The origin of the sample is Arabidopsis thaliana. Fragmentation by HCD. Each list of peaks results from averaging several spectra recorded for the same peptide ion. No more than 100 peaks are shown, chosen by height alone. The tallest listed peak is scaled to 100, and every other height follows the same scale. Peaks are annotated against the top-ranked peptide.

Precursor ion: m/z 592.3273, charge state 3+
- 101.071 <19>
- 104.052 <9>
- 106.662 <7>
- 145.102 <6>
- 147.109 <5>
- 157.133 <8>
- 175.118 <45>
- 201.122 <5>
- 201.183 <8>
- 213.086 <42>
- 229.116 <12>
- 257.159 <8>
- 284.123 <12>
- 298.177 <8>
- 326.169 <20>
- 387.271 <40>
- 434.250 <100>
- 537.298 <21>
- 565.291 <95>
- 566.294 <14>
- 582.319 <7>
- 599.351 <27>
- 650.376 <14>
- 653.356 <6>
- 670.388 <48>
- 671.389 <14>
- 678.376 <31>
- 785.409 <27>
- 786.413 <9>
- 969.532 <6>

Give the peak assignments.
y1 175.118
y3 387.271
y5 599.351
y6 670.388
y7 785.409
y9 969.532
b1 434.250
b2 565.291
b3 678.376
y2-NH3 257.159
y5-NH3 582.319
y6-NH3 653.356
a2 537.298
a3 650.376
internal ID-CO 201.122
internal PD 213.086
internal ID 229.116
internal DAP 284.123
internal PDI 326.169
Imm-Q 101.071
Imm-M 104.052
b2 isotope 566.294
y6 isotope 671.389
y7 isotope 786.413

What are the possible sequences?
[iTRAQ8plex]-EMIQAIDAPDIVR
Confidence: almost certain, 99%